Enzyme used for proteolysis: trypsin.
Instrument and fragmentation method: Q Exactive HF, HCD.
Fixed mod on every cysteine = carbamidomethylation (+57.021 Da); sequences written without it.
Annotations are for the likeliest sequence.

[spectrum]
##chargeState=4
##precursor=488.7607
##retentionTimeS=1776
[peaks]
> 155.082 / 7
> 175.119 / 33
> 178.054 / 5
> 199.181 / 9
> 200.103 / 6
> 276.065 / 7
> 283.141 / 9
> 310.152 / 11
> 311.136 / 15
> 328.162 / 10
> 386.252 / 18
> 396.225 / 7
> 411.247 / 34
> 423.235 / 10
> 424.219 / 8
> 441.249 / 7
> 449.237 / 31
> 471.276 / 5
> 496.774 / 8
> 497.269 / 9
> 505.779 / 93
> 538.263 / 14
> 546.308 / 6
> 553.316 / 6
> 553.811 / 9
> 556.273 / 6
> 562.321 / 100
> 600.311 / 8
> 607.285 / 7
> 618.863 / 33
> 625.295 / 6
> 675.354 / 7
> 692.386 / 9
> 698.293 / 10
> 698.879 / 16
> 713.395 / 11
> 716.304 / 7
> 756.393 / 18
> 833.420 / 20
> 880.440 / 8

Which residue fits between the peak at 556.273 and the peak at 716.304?
Gap: 160.031 | Match: cysteine (C) with carbamidomethylation | Residue mass: 160.031

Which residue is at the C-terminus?
That is arginine (R).

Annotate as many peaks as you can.
175.119 (y1 +R), 411.247 (y3 +HV), 449.237 (y7(2+)), 505.779 (y8(2+) +L), 562.321 (y9(2+) +I), 618.863 (y10(2+) +L), 698.879 (y11(2+) +C), 756.393 (y12(2+) +D), 200.103 (b2 +QA), 328.162 (b4 +GA), 441.249 (b5 +I), 556.273 (b6 +D), 716.304 (b7 +C), 880.440 (y7-NH3), 496.774 (y8-H2O(2+)), 497.269 (y8-NH3(2+)), 553.316 (y9-H2O(2+)), 553.811 (y9-NH3(2+)), 310.152 (b4-H2O), 311.136 (b4-NH3), 423.235 (b5-H2O), 424.219 (b5-NH3), 538.263 (b6-H2O), 698.293 (b7-H2O), 276.065 (internal-DC)

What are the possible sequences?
{"QAGAIDCLILTNRDHVR": "high, 99%"}

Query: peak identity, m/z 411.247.
The signal at m/z 411.247 is annotated y3: the last 3 residues (HVR), charge 1+.